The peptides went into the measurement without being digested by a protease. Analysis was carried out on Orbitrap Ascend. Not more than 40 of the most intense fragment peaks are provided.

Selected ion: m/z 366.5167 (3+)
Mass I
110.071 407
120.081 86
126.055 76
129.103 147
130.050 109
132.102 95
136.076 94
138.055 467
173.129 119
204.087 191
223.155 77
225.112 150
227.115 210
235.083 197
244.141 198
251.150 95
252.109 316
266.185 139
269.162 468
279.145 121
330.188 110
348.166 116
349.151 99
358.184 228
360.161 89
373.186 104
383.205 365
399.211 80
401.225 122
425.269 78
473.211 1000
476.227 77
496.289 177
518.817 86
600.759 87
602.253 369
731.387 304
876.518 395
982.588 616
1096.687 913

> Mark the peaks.
| m/z | ion |
|---|---|
| 110.071 | immonium H |
| 132.102 | y1 |
| 227.115 | b2-NH3 |
| 244.141 | b2 |
| 251.150 | y2-H2O |
| 269.162 | y2 |
| 330.188 | a3 |
| 358.184 | b3 |
| 383.205 | y3 |
| 473.211 | b4 |
| 496.289 | y4 |
| 602.253 | b5 |

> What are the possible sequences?
SRNDELNHL
Confidence: very strong

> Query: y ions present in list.
y1, y2, y3 and y4.

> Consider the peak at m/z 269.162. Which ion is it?
Ion: y2. m/z: 269.162. Corresponds to the last 2 residues (HL), charge 1+.

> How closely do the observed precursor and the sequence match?
By calculation the m/z is 366.5160, which means an error of +1.9 ppm.

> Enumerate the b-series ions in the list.
b2, b3, b4 and b5.